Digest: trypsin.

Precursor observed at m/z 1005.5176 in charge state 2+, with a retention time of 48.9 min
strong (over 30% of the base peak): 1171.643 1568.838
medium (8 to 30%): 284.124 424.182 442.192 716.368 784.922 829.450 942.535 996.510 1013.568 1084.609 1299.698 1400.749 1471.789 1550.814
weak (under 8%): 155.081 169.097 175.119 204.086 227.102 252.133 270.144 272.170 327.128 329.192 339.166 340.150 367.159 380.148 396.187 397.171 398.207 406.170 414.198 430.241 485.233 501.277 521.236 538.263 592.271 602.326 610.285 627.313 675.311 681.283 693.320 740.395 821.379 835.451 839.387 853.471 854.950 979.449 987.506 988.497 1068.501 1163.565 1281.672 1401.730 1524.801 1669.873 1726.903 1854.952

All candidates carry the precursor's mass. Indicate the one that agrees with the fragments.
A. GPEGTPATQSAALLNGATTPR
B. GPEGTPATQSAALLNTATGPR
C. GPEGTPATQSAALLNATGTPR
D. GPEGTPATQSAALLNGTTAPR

GPEGTPATQSAALLNTATGPR, labeled B. Matched fragment ions of the b and y series: 23 for A, 26 for B, 24 for C and 23 for D.

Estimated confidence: 99%
Annotation: 175.12 [y1] | 272.17 [y2] | 329.19 [y3] | 430.24 [y4] | 501.28 [y5] | 602.33 [y6] | 716.37 [y7] | 829.45 [y8] | 942.54 [y9] | 1013.57 [y10] | 1084.61 [y11] | 1171.64 [y12] | 1299.70 [y13] | 1400.75 [y14] | 1471.79 [y15] | 1568.84 [y16] | 784.92 [y16^2] | 1669.87 [y17] | 835.45 [y17^2] | 1726.90 [y18] | 155.08 [b2] | 284.12 [b3] | 442.19 [b5] | 610.29 [b7] | 839.39 [b9] | 1068.50 [b12] | 1550.81 [y16-H2O] | 854.95 [y18-H2O^2] | 424.18 [b5-H2O] | 521.24 [b6-H2O] | 592.27 [b7-H2O] | 693.32 [b8-H2O] | 821.38 [b9-H2O] | 979.45 [b11-H2O] | 1163.57 [b13-H2O] | 414.20 [a5] | 996.51 [parent-H2O^2] | 169.10 [internal PA] | 227.10 [internal PE] | 252.13 [internal TPA-H2O] | 270.14 [internal TPA] | 485.23 [internal PATQS]